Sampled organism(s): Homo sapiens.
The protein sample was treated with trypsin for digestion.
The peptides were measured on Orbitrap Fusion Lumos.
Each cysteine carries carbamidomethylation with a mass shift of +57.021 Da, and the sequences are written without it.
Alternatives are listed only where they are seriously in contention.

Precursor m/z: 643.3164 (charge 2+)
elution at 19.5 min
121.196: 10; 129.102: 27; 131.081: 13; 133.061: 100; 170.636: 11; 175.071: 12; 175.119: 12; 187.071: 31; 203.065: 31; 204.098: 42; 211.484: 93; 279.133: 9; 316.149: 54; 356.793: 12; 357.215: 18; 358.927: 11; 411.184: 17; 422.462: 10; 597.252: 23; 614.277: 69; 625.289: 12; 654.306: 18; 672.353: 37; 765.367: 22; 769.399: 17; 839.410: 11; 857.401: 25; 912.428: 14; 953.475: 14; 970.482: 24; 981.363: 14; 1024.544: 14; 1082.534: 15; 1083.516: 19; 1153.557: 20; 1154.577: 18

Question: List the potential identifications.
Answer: SDILKDPPSEAN
Estimated probability: 0.99
Alternative assignments: none in contention

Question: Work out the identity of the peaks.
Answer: 133.061 (y1+), 175.071 (a2+), 187.071 (y2-NH3+), 203.065 (b2+), 204.098 (y2+), 316.149 (b3+), 357.215 (int LKD), 411.184 (int PPSE), 597.252 (y6-NH3+), 614.277 (y6+), 672.353 (b6+), 769.399 (b7+), 857.401 (y8+), 970.482 (y9+), 1082.534 (b10+), 1153.557 (b11+)